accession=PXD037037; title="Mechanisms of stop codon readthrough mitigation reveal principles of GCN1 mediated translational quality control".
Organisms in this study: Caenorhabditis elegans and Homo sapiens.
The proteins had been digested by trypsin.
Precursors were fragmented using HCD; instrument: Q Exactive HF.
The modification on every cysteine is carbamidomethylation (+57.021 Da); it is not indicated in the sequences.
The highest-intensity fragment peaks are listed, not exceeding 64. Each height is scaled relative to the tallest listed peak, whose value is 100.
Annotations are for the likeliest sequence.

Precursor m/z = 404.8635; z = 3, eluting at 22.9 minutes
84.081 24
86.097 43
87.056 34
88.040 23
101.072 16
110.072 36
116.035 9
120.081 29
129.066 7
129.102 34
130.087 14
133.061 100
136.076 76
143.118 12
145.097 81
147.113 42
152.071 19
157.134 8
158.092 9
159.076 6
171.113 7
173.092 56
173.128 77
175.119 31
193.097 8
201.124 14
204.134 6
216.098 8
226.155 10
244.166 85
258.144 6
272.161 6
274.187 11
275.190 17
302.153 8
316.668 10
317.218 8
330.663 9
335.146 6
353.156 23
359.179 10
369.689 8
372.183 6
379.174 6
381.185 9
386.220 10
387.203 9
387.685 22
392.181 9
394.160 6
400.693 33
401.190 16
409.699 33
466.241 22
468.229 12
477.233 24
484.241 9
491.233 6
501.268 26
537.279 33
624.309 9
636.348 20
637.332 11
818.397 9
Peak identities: y1 at 133.061; b2 at 216.098; b3 at 353.156; b4 at 466.241; b6^2 at 330.663; b7^2 at 381.185; b8 at 818.397; b8^2 at 409.699; b9^2 at 491.233; y1-NH3 at 116.035; b3-H2O at 335.146; b7-H2O^2 at 372.183; b8-H2O^2 at 400.693; b8-NH3^2 at 401.190; Imm-L/I at 86.097; Imm-N at 87.056; Imm-H at 110.072; Imm-Y at 136.076
Peptide candidates:
1. TNHIGHTGYVN: confident
Mods: none | Chemical formula: C52H77N17O17 | Mass error: +0.3 ppm | Intensity explained: 34% | Bonds covered: 8 of 10 | Taxon: Caenorhabditis elegans | Specificity: one end was not made by the enzyme | Order not fixed by the main ion series: T1-N2, G5-H6